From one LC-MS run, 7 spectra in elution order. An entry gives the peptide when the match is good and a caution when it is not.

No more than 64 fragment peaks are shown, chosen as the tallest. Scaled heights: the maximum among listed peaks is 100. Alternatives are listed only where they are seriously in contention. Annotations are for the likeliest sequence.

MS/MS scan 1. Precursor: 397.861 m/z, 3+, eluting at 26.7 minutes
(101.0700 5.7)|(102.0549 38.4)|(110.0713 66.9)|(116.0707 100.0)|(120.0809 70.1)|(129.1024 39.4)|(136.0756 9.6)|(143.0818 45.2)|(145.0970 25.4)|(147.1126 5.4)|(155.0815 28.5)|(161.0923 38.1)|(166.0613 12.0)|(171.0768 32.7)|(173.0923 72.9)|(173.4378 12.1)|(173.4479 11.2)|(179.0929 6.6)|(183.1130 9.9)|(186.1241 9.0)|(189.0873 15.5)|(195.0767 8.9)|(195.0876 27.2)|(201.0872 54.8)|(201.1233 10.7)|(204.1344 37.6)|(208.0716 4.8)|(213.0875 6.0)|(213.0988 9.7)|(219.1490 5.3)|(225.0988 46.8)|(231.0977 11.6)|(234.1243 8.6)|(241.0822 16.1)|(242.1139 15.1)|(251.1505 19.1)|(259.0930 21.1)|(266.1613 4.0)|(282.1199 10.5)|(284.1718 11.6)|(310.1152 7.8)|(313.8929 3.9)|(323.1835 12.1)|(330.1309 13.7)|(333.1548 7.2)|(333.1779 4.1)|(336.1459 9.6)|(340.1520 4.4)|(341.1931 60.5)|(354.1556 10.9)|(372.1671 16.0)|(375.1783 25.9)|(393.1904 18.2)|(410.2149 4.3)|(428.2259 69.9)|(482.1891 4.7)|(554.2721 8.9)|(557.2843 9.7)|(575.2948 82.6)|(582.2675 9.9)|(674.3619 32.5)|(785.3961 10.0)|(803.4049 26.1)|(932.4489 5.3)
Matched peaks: 102.0549 (immonium E), 110.0713 (immonium H), 120.0809 (immonium F), 129.1024 (y1-H2O), 145.0970 (internal TA-CO), 147.1126 (y1), 155.0815 (internal TA-H2O), 161.0923 (a2), 171.0768 (b2-H2O), 173.0923 (internal TA), 186.1241 (y2-H2O), 189.0873 (b2), 195.0876 (internal HG), 201.0872 (internal AE), 204.1344 (y2), 225.0988 (internal SH), 231.0977 (internal EE-CO), 241.0822 (internal EE-H2O), 242.1139 (b3-H2O), 259.0930 (internal EE), 282.1199 (internal SHG), 323.1835 (y3-H2O), 330.1309 (internal AEE), 341.1931 (y3), 354.1556 (internal FSH-H2O), 372.1671 (internal FSH), 410.2149 (y4-H2O), 428.2259 (y4), 557.2843 (y5-H2O), 575.2948 (y5), 674.3619 (y6), 785.3961 (y7-H2O), 803.4049 (y7), 932.4489 (y8)
Rank 1: STAEEVFSHGK, probability 0.99
Mods: none
Observed mass: 1190.561 Da

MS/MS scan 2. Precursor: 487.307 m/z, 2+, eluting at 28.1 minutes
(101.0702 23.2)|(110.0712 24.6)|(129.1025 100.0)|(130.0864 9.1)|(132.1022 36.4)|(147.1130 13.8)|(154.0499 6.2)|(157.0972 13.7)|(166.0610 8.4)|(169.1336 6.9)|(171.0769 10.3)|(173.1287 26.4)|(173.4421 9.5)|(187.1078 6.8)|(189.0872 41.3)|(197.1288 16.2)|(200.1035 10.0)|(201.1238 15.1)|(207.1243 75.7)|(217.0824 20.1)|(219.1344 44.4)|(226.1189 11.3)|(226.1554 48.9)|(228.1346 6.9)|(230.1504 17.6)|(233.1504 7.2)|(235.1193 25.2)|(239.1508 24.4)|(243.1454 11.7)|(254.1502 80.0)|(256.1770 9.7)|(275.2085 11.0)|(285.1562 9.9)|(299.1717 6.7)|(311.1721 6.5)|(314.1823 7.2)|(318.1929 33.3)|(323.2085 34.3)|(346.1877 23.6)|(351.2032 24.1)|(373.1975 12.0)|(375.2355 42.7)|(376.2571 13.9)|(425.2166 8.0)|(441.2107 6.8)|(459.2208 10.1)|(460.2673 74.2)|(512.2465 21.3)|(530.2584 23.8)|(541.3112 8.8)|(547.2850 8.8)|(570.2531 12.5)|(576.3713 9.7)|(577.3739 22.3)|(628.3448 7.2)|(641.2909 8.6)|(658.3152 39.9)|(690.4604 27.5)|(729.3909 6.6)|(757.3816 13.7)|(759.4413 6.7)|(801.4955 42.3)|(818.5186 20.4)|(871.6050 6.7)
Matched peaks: no ion series assigned
Rank 1: no peptide assigned
Observed mass: 972.599 Da

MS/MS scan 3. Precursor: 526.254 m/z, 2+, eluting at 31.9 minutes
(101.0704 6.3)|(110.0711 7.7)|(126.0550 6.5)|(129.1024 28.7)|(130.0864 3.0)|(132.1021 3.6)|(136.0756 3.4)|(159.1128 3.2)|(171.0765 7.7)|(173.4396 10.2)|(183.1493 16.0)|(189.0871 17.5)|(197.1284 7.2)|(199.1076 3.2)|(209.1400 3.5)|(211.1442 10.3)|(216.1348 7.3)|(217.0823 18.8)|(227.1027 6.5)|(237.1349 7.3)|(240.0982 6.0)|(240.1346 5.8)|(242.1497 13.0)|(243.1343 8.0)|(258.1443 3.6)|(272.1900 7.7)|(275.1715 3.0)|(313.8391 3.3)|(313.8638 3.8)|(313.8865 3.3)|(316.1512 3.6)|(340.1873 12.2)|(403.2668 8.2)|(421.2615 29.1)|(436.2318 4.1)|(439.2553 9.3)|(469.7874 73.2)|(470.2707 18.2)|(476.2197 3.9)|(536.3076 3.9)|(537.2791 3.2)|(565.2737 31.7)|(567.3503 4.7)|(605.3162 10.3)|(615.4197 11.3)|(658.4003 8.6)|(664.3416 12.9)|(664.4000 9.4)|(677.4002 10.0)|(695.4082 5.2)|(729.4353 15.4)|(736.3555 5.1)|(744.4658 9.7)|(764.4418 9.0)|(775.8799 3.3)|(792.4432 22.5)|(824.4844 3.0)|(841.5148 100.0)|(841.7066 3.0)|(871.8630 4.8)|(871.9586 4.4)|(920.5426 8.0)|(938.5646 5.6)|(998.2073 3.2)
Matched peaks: 132.1021 (y1), 189.0871 (a2), 217.0823 (b2), 243.1343 (y2-H2O), 316.1512 (b3), 605.3162 (y5), 736.3555 (y6)
Rank 1: SEVMSKEEI, probability 0.65 / other, probability 0.35
Observed mass: 1050.493 Da

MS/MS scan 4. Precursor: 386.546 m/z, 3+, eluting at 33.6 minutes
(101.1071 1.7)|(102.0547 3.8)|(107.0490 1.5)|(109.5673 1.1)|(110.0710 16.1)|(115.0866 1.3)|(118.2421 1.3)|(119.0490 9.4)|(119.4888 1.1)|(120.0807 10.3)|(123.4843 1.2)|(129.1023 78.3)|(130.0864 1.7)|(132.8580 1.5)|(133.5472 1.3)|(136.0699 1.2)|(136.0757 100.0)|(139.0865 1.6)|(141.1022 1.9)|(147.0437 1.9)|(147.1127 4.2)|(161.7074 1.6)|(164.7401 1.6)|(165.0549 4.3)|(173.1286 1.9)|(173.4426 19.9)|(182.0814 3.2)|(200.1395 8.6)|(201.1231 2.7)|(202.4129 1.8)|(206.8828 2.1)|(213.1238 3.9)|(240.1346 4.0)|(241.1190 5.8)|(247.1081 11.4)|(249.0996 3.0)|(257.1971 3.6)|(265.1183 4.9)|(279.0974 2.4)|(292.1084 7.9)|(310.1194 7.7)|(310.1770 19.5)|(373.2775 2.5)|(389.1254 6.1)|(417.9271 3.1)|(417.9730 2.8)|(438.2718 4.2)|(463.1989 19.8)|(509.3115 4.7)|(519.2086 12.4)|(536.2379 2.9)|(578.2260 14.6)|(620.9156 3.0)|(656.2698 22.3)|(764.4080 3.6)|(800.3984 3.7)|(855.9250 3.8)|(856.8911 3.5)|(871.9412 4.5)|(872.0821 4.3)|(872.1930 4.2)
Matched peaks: 101.1071 (a1), 102.0547 (immonium E), 136.0757 (immonium Y), 182.0814 (y1), 240.1346 (b2-H2O), 241.1190 (b2-NH3), 310.1770 (y2), 438.2718 (y3), 509.3115 (y4), 519.2086 (b4-NH3), 536.2379 (b4)
Rank 1: KEYDLAKKY, probability 0.98
Mods: none
Observed mass: 1156.616 Da

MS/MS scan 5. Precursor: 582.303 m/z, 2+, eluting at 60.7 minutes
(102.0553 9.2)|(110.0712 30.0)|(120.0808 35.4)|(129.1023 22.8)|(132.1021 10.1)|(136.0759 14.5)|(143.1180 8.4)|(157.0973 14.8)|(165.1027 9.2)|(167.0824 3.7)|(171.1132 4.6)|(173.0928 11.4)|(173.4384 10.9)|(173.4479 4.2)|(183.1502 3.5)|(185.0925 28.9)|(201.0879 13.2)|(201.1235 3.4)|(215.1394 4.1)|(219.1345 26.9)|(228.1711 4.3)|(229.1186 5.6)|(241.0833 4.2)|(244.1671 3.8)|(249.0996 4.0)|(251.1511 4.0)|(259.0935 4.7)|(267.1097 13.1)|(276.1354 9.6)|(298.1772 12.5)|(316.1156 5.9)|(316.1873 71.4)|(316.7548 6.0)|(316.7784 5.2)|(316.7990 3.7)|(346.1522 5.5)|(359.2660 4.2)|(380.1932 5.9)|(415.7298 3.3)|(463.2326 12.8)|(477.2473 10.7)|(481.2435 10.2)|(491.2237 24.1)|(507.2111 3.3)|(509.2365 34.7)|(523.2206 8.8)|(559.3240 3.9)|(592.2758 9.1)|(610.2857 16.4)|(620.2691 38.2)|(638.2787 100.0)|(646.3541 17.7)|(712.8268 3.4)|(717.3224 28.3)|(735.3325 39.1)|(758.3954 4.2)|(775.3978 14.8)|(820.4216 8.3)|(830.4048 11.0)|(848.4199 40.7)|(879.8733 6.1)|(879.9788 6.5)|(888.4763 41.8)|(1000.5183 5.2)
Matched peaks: 102.0553 (a1), 110.0712 (immonium H), 132.1021 (y1), 157.0973 (internal PS-CO), 167.0824 (internal PS-H2O), 185.0925 (internal PS), 201.1235 (y2-H2O), 219.1345 (y2), 241.0833 (b2-H2O), 249.0996 (internal HE-H2O), 251.1511 (internal LH), 259.0935 (b2), 267.1097 (internal HE), 298.1772 (y3-H2O), 316.1873 (y3), 380.1932 (internal ELH), 477.2473 (internal LHEP), 481.2435 (a4), 491.2237 (b4-H2O), 509.2365 (b4), 610.2857 (a5), 620.2691 (b5-H2O), 638.2787 (b5), 717.3224 (b6-H2O), 735.3325 (b6), 820.4216 (a7), 830.4048 (b7-H2O), 848.4199 (b7)
Rank 1: EELHEPIPSL, probability 0.99
Mods: none
Observed mass: 1162.591 Da

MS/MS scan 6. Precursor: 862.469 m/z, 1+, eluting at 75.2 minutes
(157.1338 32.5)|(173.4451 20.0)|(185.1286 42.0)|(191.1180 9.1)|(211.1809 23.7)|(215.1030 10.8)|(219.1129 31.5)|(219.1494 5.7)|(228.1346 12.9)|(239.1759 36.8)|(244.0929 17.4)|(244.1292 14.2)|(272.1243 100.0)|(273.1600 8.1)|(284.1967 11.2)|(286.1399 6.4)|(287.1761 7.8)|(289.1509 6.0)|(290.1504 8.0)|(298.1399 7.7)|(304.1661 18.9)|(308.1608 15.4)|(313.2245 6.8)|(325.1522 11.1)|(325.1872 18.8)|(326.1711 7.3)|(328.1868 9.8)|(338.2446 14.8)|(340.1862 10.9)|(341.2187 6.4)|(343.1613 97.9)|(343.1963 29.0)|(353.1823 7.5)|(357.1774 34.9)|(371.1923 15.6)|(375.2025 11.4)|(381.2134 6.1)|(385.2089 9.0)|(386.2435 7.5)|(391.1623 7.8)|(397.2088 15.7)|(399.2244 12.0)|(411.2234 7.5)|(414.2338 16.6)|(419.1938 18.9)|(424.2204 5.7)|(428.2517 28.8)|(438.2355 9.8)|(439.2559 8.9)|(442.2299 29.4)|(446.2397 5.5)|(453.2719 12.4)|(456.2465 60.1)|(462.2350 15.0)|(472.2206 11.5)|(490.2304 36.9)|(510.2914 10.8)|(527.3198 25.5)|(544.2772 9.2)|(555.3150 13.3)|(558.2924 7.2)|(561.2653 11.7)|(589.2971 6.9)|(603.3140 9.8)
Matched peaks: 157.1338 (a2), 185.1286 (b2), 284.1967 (b3), 290.1504 (y3-H2O), 308.1608 (y3), 381.2134 (b4-H2O), 399.2244 (b4), 428.2517 (a5), 438.2355 (b5-H2O), 456.2465 (b5), 527.3198 (a6), 555.3150 (b6), 561.2653 (y6-H2O)
Rank 1: AIVDGVFAA, probability 0.90
Mods: none
Observed mass: 861.462 Da

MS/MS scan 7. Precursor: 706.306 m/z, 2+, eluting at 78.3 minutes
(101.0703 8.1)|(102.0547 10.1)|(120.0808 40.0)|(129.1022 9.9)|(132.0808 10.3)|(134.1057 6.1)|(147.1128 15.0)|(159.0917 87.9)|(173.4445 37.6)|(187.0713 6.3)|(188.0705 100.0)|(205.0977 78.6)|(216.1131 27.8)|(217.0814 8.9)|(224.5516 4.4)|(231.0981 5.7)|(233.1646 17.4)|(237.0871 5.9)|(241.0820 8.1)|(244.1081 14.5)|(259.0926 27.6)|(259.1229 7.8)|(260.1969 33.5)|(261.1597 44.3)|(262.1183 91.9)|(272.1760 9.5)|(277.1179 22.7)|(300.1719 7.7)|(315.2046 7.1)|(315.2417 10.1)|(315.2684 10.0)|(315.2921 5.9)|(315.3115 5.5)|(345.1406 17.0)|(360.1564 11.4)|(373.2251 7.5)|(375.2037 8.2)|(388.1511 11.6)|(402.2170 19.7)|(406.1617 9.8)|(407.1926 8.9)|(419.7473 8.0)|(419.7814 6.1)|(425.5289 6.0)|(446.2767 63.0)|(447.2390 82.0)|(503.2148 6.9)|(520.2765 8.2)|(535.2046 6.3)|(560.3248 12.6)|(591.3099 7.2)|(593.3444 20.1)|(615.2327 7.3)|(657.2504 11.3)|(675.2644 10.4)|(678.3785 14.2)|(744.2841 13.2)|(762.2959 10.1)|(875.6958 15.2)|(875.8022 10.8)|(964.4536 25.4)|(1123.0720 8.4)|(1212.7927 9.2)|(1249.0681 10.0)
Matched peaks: 101.0703 (immonium Q), 102.0547 (a1), 120.0808 (immonium F), 159.0917 (immonium W), 205.0977 (y1), 231.0981 (a2), 241.0820 (b2-H2O), 244.1081 (y2-H2O), 259.0926 (b2), 262.1183 (y2), 345.1406 (internal SEQ), 375.2037 (y3), 388.1511 (b3-H2O), 406.1617 (b3), 535.2046 (b4), 675.2644 (b6-H2O), 762.2959 (b7-H2O)
Rank 1: EEFEGTSEQIGW, probability 0.99
Mods: none
Observed mass: 1410.597 Da

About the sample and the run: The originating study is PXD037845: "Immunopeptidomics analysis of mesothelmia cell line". The sample comes from Homo sapiens. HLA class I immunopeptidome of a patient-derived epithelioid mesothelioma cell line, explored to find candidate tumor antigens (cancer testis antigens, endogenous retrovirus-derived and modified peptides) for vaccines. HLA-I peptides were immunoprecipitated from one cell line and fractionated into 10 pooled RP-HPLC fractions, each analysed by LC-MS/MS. Cryomilled cells lysed in IGEPAL buffer; HLA-I complexes captured with W6/32 antibody, eluted with 10% acetic acid, RP-HPLC fractionated into 48 fractions concatenated to 10; nanoLC C18 Orbitrap Fusion DDA, HCD, no enzyme. Enzyme field: none; sample not digested. The mass spectrometer used for acquisition was Orbitrap Fusion.